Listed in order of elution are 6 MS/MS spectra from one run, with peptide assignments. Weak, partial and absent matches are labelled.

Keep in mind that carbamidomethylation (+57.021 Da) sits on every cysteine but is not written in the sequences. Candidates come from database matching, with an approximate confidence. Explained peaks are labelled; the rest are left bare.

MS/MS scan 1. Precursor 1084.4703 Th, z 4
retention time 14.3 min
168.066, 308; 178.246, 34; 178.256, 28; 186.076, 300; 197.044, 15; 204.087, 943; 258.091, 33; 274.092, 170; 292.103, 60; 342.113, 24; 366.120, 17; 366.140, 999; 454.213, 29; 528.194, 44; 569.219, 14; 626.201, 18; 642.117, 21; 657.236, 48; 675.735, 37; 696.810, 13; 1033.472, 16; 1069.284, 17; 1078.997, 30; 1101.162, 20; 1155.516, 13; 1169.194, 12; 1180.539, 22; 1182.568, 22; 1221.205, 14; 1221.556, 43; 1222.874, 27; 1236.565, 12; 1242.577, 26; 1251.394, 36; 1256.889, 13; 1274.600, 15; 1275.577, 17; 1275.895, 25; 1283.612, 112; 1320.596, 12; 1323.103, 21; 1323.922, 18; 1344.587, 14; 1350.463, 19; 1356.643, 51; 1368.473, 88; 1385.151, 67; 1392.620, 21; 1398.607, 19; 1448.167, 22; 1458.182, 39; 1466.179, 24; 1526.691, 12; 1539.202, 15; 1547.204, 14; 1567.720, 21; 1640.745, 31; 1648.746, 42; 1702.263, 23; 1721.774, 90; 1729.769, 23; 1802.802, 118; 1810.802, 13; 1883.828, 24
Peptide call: no confident match
Neutral mass: 4333.852 Da

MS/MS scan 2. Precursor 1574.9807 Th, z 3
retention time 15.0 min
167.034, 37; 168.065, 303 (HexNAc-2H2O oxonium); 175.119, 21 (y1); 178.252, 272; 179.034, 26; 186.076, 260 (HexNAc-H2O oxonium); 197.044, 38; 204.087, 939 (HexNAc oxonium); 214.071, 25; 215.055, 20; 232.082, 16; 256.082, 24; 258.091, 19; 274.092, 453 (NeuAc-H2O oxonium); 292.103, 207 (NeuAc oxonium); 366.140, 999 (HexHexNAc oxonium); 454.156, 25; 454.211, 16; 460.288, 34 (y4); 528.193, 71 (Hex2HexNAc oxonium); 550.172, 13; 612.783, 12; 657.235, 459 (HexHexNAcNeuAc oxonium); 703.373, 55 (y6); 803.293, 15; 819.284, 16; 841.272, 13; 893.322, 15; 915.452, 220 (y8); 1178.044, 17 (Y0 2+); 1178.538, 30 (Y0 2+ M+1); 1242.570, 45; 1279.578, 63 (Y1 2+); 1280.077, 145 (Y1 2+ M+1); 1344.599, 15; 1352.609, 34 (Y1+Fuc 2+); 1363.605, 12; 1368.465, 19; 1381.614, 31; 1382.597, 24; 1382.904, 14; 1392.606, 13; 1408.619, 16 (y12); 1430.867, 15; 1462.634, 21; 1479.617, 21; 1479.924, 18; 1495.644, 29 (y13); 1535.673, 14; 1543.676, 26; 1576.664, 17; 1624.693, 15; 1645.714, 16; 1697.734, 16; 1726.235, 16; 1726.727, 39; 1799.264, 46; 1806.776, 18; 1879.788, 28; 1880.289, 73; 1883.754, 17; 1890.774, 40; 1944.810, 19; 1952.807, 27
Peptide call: GLTFQQNASSM(+15.99)CVPDQDTAIR carrying about 2368 Da of N-glycan of unsettled composition
Conf.: very likely
Neutral mass: 4721.920 Da

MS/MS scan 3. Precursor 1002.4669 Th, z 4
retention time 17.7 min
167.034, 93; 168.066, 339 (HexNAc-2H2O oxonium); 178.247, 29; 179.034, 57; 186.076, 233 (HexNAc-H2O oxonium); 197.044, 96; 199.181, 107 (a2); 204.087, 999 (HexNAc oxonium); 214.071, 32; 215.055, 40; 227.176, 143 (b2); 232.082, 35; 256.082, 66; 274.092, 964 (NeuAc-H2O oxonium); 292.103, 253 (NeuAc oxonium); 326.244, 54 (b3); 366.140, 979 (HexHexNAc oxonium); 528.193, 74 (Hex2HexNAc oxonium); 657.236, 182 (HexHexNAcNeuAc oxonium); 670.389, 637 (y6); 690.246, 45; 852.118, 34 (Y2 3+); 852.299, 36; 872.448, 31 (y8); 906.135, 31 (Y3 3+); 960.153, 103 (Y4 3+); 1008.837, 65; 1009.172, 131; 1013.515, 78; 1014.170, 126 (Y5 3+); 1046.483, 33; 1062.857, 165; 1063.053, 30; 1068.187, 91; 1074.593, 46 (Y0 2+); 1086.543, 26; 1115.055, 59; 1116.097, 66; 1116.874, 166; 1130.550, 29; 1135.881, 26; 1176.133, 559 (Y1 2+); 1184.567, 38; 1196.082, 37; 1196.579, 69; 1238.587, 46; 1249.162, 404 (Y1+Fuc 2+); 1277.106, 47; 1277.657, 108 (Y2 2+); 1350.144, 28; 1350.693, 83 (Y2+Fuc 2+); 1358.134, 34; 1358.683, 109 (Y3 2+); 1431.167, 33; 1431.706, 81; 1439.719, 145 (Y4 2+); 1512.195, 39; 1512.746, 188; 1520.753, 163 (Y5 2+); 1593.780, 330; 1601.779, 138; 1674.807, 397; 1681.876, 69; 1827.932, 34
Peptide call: IIVPLNNREN(+1856.66)ISDPTSPLR as its M+2 isotope
Conf.: very likely
Elemental formula: C164H274N32O82
Explained intensity: 69%
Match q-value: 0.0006
Neutral mass: 4005.838 Da (M+2 peak)

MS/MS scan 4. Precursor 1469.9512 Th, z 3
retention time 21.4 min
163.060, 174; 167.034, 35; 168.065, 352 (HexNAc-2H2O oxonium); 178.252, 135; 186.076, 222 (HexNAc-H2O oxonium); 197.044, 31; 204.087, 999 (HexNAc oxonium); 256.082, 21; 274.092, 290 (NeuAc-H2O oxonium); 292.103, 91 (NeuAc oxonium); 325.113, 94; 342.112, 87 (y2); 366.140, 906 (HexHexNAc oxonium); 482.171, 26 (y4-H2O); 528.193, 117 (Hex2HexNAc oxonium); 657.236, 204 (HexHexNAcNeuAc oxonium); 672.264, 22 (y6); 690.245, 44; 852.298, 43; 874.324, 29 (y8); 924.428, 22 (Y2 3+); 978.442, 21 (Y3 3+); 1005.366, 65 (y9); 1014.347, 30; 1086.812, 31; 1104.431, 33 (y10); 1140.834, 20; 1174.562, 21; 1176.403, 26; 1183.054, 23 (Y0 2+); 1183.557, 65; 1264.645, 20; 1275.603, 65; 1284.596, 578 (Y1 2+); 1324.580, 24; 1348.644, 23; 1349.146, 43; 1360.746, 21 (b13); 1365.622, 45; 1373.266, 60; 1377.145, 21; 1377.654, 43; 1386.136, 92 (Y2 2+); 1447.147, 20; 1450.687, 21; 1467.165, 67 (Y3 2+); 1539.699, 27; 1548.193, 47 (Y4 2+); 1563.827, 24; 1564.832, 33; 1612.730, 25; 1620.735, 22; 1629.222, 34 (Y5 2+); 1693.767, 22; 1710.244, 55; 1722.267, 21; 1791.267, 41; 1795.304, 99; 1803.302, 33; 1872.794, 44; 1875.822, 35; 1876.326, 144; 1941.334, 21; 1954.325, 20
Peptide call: STGKPTLYN(+2042.72)VSLVMSDTAGTCY
Conf.: very likely
Elemental formula: C179H287N31O92S2
Explained intensity: 70%
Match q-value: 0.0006
Neutral mass: 4406.832 Da

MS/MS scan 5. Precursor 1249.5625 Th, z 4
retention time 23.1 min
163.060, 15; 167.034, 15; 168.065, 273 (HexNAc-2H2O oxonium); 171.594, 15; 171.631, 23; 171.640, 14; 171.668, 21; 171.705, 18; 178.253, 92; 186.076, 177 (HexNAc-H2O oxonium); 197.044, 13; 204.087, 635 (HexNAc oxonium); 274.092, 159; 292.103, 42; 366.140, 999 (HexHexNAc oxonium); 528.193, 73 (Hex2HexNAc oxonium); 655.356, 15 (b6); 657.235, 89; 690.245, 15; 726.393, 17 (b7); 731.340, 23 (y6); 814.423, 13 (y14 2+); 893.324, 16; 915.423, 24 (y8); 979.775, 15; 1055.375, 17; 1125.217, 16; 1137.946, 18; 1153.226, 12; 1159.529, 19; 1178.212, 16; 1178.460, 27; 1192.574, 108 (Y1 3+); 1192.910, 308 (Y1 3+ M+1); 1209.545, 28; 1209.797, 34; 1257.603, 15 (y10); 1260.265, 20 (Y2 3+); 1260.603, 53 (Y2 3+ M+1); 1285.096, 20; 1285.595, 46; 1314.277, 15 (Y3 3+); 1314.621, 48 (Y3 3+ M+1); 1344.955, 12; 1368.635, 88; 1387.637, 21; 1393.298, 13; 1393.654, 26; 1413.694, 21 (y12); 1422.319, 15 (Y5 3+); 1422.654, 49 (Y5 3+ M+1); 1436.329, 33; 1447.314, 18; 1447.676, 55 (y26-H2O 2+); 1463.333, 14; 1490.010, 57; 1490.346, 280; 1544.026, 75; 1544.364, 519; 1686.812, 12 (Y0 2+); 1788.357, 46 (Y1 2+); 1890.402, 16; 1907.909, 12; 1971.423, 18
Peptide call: FSLLGHASISCTVENETIGVWRPSPPTCEK, glycosylated (about 1623 Da of glycan, composition uncertain)
Conf.: very likely
Neutral mass: 4994.221 Da

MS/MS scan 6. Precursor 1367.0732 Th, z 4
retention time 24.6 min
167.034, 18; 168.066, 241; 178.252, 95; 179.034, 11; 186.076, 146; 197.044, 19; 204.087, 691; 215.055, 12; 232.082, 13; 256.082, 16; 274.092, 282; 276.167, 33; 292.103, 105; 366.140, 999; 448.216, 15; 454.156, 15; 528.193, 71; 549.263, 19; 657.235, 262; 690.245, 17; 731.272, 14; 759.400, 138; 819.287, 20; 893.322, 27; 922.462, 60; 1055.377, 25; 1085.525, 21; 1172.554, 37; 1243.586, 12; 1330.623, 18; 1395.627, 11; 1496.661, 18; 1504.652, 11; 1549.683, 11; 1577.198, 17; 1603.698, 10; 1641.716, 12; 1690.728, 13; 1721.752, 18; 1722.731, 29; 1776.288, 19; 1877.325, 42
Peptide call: no reliable match
Neutral mass: 5464.264 Da

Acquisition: Derived from Homo sapiens. Proteins were digested with trypsin. Precursors were fragmented using HCD; instrument: Orbitrap Fusion Lumos.